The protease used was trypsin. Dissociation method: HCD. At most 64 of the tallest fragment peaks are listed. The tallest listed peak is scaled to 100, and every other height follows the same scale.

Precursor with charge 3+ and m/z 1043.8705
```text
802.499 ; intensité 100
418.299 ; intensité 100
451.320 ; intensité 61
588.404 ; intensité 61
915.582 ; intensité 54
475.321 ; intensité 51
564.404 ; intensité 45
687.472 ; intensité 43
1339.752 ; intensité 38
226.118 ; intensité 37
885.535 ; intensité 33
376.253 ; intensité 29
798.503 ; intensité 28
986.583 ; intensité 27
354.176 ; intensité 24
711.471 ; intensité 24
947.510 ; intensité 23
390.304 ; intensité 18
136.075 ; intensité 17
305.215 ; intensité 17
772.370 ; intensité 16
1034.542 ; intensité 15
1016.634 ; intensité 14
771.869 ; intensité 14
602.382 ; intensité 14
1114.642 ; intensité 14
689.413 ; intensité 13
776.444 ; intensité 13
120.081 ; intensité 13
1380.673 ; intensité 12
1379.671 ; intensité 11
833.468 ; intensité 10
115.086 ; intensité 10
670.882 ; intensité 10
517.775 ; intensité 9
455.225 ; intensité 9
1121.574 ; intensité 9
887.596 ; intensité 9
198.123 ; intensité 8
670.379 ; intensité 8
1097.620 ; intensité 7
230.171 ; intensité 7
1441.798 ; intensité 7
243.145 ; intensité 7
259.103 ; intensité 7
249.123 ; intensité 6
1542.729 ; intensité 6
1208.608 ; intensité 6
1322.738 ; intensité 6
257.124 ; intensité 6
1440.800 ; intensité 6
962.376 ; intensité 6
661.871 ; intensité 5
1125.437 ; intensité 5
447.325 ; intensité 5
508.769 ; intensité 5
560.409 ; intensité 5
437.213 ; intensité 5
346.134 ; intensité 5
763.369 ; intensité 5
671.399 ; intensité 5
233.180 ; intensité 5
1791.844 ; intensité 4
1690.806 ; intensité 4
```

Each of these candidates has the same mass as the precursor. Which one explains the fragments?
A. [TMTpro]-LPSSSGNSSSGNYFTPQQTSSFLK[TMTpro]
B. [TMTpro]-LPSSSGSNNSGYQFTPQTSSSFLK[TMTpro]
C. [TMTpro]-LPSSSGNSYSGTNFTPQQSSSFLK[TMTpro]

Choice A ([TMTpro]-LPSSSGNSSSGNYFTPQQTSSFLK[TMTpro]). Matching b and y ions: 21 for A, 11 for B and 12 for C.

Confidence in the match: confident
Fragment matches:
* 451.32 = y1+
* 564.40 = y2+
* 711.47 = y3+
* 798.50 = y4+
* 885.54 = y5+
* 986.58 = y6+
* 1114.64 = y7+
* 1339.75 = y9+
* 670.38 = y9++
* 1440.80 = y10+
* 418.30 = b1+
* 602.38 = b3+
* 689.41 = b4+
* 776.44 = b5+
* 833.47 = b6+
* 947.51 = b7+
* 1034.54 = b8+
* 1121.57 = b9+
* 1208.61 = b10+
* 1379.67 = b12+
* 1542.73 = b13+
* 1097.62 = y7-NH3+
* 661.87 = y9-NH3++
* 671.40 = b4-H2O+
* 390.30 = a1+
* 198.12 = internal PQ-CO
* 226.12 = internal PQ
* 249.12 = internal FT
* 257.12 = internal QQ
* 259.10 = internal SGN
* 346.13 = internal SSGN
* 354.18 = internal PQQ
* 455.23 = internal TPQQ
* 120.08 = immonium F
* 136.08 = immonium Y
* 305.22 = cleaved tag
* 670.88 = y9++ 13C
* 1380.67 = b12+ 13C
* 1441.80 = y10+ 13C